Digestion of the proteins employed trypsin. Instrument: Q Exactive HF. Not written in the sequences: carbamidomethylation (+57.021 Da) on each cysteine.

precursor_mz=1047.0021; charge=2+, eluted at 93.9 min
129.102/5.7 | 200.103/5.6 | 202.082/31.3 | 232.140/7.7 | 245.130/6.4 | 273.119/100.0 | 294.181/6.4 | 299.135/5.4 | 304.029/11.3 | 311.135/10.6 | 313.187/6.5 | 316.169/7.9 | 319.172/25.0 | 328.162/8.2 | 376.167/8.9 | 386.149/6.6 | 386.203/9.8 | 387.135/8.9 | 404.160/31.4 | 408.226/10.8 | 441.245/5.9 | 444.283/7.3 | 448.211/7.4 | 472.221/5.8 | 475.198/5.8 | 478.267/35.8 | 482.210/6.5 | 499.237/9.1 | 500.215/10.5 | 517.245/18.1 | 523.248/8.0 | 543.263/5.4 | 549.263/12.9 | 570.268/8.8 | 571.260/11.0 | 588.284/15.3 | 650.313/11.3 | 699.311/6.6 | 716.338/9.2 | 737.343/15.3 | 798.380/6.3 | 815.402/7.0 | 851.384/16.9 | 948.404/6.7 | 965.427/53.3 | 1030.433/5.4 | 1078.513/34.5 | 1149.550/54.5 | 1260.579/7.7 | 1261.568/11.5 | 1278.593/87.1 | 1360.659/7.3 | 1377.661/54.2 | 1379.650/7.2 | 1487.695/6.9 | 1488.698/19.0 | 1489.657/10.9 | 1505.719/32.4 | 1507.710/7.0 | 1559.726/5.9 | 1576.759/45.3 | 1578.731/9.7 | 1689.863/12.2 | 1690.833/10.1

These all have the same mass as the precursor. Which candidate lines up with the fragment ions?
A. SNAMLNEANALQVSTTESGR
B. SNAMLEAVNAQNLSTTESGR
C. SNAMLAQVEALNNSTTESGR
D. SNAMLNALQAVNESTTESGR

Which one? C, SNAMLAQVEALNNSTTESGR.

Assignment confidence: 0.99
What each peak is: 200.10 AQ internal, 202.08 b2, 232.14 y2, 245.13 ML internal, 273.12 b3, 313.19 LAQ internal, 316.17 AML internal, 319.17 y3, 376.17 a4, 386.15 b4-H2O, 387.14 b4-NH3, 404.16 b4, 448.21 y4, 499.24 b5-H2O, 500.22 b5-NH3, 517.25 b5, 549.26 y5, 570.27 b6-H2O, 571.26 b6-NH3, 588.28 b6, 650.31 y6, 699.31 b7-NH3, 716.34 b7, 737.34 y7, 798.38 b8-NH3, 815.40 b8, 851.38 y8, 948.40 y9-NH3, 965.43 y9, 1078.51 y10, 1149.55 y11, 1260.58 y12-H2O, 1261.57 y12-NH3, 1278.59 y12, 1377.66 y13, 1487.70 y14-H2O, 1488.70 y14-NH3, 1505.72 y14, 1559.73 y15-NH3, 1576.76 y15